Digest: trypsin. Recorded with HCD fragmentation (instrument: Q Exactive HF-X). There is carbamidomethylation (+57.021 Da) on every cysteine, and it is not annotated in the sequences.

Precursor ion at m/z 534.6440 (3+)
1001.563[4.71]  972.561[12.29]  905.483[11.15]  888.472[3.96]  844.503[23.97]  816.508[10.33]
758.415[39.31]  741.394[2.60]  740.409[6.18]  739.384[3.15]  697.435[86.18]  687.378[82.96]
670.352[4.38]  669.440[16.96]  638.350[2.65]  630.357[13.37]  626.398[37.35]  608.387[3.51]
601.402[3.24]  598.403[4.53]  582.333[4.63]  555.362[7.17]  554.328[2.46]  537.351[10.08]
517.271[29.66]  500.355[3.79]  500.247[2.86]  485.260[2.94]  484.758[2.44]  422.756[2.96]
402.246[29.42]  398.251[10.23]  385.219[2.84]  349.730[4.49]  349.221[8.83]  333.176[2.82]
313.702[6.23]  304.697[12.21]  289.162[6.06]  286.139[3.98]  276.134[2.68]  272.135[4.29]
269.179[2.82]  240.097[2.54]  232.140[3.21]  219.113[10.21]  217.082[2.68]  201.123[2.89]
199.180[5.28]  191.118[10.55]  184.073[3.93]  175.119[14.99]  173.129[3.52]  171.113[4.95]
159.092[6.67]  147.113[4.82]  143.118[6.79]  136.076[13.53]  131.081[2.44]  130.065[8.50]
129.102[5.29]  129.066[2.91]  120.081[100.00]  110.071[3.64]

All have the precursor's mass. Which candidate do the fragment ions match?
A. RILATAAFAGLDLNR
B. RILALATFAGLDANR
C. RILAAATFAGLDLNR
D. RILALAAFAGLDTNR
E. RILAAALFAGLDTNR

Select A (RILATAAFAGLDLNR).

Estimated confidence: 99%
Interpreted peaks: F immonium = 120.081 | int(AG) = 129.066 | int(GL-CO) = 143.118 | int(GL) = 171.113 | y1 = 175.119 | int(AF-CO) = 191.118 | int(AF) = 219.113 | b5-H2O²⁺ = 269.179 | y2-NH3 = 272.135 | int(FAG) = 276.134 | int(GLD) = 286.139 | y2 = 289.162 | b6-H2O²⁺ = 304.697 | b6²⁺ = 313.702 | b7²⁺ = 349.221 | y3-NH3 = 385.219 | y3 = 402.246 | b8²⁺ = 422.756 | y4-NH3 = 500.247 | y4 = 517.271 | b5-H2O = 537.351 | b5 = 555.362 | a6 = 598.403 | b6-H2O = 608.387 | b6 = 626.398 | y5 = 630.357 | a7 = 669.440 | y6-NH3 = 670.352 | y6 = 687.378 | b7 = 697.435 | y7-H2O = 740.409 | y7-NH3 = 741.394 | y7 = 758.415 | a8 = 816.508 | b8 = 844.503 | y8 = 905.483 | b10 = 972.561